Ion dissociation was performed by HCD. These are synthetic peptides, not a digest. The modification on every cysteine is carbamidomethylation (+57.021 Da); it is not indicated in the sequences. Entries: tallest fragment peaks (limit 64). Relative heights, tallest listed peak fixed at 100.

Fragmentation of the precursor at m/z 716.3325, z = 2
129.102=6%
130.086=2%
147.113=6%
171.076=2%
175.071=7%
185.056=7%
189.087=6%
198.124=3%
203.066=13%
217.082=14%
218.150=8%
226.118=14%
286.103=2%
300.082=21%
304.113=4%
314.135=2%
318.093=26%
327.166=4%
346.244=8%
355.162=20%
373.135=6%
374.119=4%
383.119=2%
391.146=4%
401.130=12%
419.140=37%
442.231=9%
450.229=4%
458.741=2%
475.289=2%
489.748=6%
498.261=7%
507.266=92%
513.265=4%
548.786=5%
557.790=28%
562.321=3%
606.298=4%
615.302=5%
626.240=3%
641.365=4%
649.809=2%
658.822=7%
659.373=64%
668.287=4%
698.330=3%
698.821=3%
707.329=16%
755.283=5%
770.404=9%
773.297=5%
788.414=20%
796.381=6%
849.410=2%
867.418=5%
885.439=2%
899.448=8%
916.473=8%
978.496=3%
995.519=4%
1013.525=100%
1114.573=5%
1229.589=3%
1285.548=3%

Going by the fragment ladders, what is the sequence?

The precursor at m/z 716.3325, charge 2+, has a neutral mass of 1430.650 Da.

Start at 19.018 (water plus a proton) and follow the y series from the C-terminus:
y1 147.113: +128.095 = K
y2 218.150: +71.037 = A
y3 346.244: +128.094 = K
y4 475.289: +129.045 = E
y5 562.321: +87.032 = S
y6 659.373: +97.052 = P
y7 788.414: +129.041 = E
y8 916.473: +128.059 = Q
y9 1013.525: +97.052 = P
y10 1114.573: +101.048 = T
Taking the last y ion from MH+ leaves 317.08 = residues left unassigned

b series, read from the N-terminus, beginning at a proton (1.007):
b2 203.066: +202.059 = a gap (could be A + M, or D + S, in either order)
b3 318.093: +115.027 = D
b4 419.140: +101.047 = T
b ion 773.297: +354.157 = residues left unassigned
b ion 1285.548: +512.251 = residues left unassigned
Whole peptide (MH+, less water) minus the last b ion: 128.10 = K

Combined: [202.059 Da]DTPQEPSEKAK. These steps give only the mass of each gap.

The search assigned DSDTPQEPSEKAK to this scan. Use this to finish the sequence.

DS accounts for the 202.059 gap (calc. 202.059).
Calculated mass 1430.653 Da; observed 1430.650 Da.

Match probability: 99%
Fragment ions: y1-H2O = 129.102; y1-NH3 = 130.086; y1 = 147.113; a2 = 175.071; b2-H2O = 185.056; DT-CO internal = 189.087; PQ-CO internal = 198.124; b2 = 203.066; DT internal = 217.082; y2 = 218.150; PQ internal = 226.118; SDT-H2O internal = 286.103; b3-H2O = 300.082; SDT internal = 304.113; DTP internal = 314.135; b3 = 318.093; TPQ internal = 327.166; y3 = 346.244; PQE internal = 355.162; a4 = 391.146; b4-H2O = 401.130; b4 = 419.140; PSEK internal = 442.231; y8-NH3++ = 450.229; y8++ = 458.741; y4 = 475.289; y9-H2O++ = 498.261; y9++ = 507.266; PSEKA internal = 513.265; y10-H2O++ = 548.786; y10++ = 557.790; y5 = 562.321; y11-H2O++ = 606.298; y11++ = 615.302; b6-H2O = 626.240; y6-H2O = 641.365; y12-H2O++ = 649.809; y12++ = 658.822; y6 = 659.373; PQEPSE internal = 668.287; prec-H2O++ = 707.329; b7-H2O = 755.283; y7-H2O = 770.404; b7 = 773.297; y7 = 788.414; y8-NH3 = 899.448; y8 = 916.473; y9-H2O = 995.519; y9 = 1013.525; y10 = 1114.573; b12 = 1285.548